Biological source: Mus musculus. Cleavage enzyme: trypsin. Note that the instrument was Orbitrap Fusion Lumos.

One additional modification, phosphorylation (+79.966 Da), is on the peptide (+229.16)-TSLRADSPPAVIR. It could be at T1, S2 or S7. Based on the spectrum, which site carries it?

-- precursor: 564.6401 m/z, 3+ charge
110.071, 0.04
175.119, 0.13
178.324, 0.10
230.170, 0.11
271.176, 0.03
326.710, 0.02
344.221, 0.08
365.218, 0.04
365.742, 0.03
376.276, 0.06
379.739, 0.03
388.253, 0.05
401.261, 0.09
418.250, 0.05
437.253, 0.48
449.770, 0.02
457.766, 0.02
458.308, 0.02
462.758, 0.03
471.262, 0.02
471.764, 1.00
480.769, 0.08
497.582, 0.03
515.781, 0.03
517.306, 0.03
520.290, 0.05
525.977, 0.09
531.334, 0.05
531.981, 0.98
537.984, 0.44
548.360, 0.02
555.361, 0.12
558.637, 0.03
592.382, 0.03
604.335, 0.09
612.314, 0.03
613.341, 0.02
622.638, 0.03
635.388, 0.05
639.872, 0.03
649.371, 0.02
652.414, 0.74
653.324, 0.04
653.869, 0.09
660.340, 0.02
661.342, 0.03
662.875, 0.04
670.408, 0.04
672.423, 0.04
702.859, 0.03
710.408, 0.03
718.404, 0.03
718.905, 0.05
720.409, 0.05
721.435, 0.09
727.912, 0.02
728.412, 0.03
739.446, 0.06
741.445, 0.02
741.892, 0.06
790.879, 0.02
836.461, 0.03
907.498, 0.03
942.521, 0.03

A fit to b4^2 at 344.221, b6^2 at 437.253 and b3 at 531.334 is obtained with S7 and not with S2. ion(s): b4^2 at 344.221, b6^2 at 437.253 and b3 at 531.334 | fits: S7 | does not fit: T1. The site is S7: (+229.16)-TSLRADS(+79.97)PPAVIR.

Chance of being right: 0.99
Peak identities:
175.119	y1
230.170	tag ion
271.176	y2-NH3
326.710	y6^2
344.221	b4^2
365.218	internal PPAV
379.739	b5^2
418.250	b2
437.253	b6^2
458.308	y4
471.764	b7-H3PO4^2
520.290	b8-H3PO4^2
531.334	b3
531.981	precursor-H3PO4^3
555.361	y5
558.637	precursor-H2O^3
604.335	b10-H3PO4^2
635.388	y6-NH3
652.414	y6
653.324	b10^2
653.869	b11-H3PO4^2
670.408	b4-NH3
702.859	b11^2
710.408	b12-H3PO4^2
721.435	y7-H3PO4
741.445	b5-NH3
836.461	y8-H3PO4
907.498	y9-H3PO4
942.521	b7-H3PO4